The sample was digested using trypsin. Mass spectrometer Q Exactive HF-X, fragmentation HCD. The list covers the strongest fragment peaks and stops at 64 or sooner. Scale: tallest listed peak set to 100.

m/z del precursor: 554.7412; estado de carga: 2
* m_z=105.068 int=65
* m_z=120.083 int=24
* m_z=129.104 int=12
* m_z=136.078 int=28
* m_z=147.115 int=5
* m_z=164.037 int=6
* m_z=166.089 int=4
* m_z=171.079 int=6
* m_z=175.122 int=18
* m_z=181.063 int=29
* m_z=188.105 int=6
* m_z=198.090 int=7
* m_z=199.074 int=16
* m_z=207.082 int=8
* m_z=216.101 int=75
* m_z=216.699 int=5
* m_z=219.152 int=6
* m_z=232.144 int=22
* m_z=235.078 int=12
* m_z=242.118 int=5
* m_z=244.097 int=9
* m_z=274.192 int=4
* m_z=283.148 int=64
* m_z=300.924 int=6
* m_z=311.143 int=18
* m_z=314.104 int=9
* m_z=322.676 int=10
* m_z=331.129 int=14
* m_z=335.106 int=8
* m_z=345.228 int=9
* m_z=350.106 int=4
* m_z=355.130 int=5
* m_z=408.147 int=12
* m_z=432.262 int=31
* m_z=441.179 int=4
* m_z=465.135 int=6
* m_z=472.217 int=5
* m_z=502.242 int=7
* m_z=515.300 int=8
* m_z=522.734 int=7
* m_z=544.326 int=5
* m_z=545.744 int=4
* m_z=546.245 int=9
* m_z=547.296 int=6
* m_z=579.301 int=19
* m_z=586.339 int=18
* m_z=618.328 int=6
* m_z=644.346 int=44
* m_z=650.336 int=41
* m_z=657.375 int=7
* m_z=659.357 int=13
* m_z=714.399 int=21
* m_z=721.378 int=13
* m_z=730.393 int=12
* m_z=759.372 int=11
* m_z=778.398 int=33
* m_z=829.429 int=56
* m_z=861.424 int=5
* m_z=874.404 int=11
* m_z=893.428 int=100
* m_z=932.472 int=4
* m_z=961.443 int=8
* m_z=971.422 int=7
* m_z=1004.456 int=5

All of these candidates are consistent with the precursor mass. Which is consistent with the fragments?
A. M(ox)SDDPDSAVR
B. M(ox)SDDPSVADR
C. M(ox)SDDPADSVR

Choose A, M(ox)SDDPDSAVR.

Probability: 99%
Peak identities: 171.079 b2-64 | 175.122 y1 | 207.082 a2 | 235.078 b2 | 274.192 y2 | 322.676 y6(2+) | 345.228 y3 | 350.106 b3 | 432.262 y4 | 465.135 b4 | 472.217 y9-18(2+) | 547.296 y5 | 644.346 y6 | 759.372 y7 | 874.404 y8 | 961.443 y9